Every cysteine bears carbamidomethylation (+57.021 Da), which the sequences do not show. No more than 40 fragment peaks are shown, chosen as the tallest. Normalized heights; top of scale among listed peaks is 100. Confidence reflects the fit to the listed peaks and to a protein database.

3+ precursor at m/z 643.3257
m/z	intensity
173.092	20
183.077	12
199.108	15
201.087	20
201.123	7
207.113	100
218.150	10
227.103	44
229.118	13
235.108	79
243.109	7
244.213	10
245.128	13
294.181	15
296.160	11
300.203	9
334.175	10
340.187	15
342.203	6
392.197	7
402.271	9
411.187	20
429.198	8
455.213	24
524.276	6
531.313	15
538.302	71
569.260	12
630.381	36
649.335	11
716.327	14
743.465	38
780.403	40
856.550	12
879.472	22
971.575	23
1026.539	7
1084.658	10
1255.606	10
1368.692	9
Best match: SFVPEIDNFVNQPFFK (confidence 0.99)
PTMs: none | Precursor error: +1.9 ppm | Cleavages seen: 9 of 15 | Protein: Sulfotransferase (EHI_140740, C4M3P6) | Residues: 57-72 | Order not fixed by the main ion series: S1-F2, P4-E5, D7-N8, N11-Q12, P13-F14, F15-K16
Marked peaks:
y2 +FK: 294.181
y4 +PF: 538.302
y6 +NQ: 780.403
y7 +V: 879.472
y8 +F: 1026.539
y10 +DN: 1255.606
y11 +I: 1368.692
b2 +SF: 235.108
b3 +V: 334.175
y5-NH3: 649.335
a2: 207.113
int PE-CO: 199.108
int ID-CO: 201.123
int PE: 227.103
int ID: 229.118
int NQ: 243.109
int PF: 245.128
int PEI: 340.187
int PFF: 392.197
int PEID: 455.213
int PEIDN: 569.260
int PEIDNF: 716.327
Looks chimeric with: EALDLLVEAIAK (2+), giving b2 201.087, y2 218.150, y4 402.271, b4 429.198, y5 531.313, y6 630.381, y7 743.465, y8 856.550, y9 971.575, y10 1084.658

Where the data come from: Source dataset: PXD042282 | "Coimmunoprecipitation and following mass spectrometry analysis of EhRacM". The sample was sourced from Entamoeba histolytica HM-1:IMSS. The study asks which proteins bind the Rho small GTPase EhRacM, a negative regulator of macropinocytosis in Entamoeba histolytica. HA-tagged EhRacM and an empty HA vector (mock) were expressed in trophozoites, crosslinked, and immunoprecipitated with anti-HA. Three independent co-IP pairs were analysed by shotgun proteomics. Sample conditions: strain: HM-1:IMSS; material: trophozoites; genotype: HA-EhRacM overexpression; treatment: DSP crosslinking; medium: BIS medium; extract: anti-HA co-immunoprecipitation eluate. Enzymatic digestion was performed using trypsin. MS used: Orbitrap Fusion Lumos.